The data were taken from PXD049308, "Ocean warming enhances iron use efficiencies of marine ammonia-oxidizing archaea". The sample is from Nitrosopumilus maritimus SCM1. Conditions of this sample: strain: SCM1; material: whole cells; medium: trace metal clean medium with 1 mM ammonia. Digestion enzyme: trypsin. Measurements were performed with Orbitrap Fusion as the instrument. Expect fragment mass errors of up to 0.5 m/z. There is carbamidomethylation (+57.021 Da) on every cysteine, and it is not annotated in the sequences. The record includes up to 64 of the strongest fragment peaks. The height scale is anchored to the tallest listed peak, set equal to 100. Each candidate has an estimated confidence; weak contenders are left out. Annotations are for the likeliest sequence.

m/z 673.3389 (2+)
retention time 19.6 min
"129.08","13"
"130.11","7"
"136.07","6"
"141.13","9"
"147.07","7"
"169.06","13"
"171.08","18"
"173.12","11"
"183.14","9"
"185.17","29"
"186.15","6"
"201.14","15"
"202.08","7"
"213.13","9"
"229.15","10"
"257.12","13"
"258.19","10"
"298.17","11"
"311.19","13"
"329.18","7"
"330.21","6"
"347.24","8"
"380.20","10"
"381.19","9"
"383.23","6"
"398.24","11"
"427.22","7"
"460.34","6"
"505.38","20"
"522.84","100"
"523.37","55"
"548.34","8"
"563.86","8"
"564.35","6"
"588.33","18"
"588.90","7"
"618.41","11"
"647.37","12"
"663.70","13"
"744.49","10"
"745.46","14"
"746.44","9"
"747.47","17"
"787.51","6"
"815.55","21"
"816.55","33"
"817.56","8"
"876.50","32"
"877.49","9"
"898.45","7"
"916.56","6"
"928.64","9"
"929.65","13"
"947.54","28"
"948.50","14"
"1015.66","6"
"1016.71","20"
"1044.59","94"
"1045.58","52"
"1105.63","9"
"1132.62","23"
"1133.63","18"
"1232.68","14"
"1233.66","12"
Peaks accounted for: 522.84: y9²⁺, 1044.59: y9, 1045.58: y9 M+1, 876.50: y7, 947.54: y8, 505.38: y4, 171.08: b2, 588.33: y10²⁺, 747.47: y6, 1232.68: y11, 948.50: y8 M+1, 129.08: y1-H2O, 1233.66: y11 M+1, 618.41: y5, 877.49: y7 M+1, 147.07: y1
Peptide: IGMPAEEITQEK [almost certain]
PTMs: none | Chemical formula: C57H96N14O21S | Calculated mass: 1344.6595 Da | Explained intensity: 44% | Bond coverage: 9 of 11 | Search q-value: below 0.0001 | Observed mass: 1344.663 Da | Order not shown by the fragments: T9-E11